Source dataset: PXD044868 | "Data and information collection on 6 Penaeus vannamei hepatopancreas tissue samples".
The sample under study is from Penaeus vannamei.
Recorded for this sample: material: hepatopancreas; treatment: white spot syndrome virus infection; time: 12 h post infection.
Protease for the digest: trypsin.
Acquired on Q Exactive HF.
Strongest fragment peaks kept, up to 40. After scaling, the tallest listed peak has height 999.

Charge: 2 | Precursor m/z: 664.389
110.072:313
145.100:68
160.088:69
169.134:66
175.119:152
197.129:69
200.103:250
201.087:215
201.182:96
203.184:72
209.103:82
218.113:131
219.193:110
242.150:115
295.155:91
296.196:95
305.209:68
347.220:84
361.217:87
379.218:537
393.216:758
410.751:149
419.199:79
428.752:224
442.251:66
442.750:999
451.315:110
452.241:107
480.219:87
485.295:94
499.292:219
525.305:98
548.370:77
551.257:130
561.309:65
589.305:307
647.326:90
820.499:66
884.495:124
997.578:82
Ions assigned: y2 = 218.113, b1 = 452.241, b2 = 589.305, b4^2 = 393.216, b5 = 884.495, b5^2 = 442.750, b6 = 997.578, b6^2 = 499.292, y2-H2O = 200.103, y2-NH3 = 201.087, b2-CH4SO = 525.305, b5-CH4SO = 820.499, a2 = 561.309, int. PV-CO = 169.134, int. PV = 197.129, int. IQ = 242.150, int. PVV = 296.196, H immonium = 110.072, cleaved tag = 305.209
Potential peptides: {"[iTRAQ8plex]-M[Oxidation]HPVVIIQA": "confident, 99%"}
Modifications: an iTRAQ 8-plex tag on the N-terminus and oxidation on M1; Monoisotopic mass: 1326.7636 Da; Bonds covered: 6 of 8; Specificity: one end was not made by the enzyme; Residues the ladder does not order: P3-V4, Q8-A9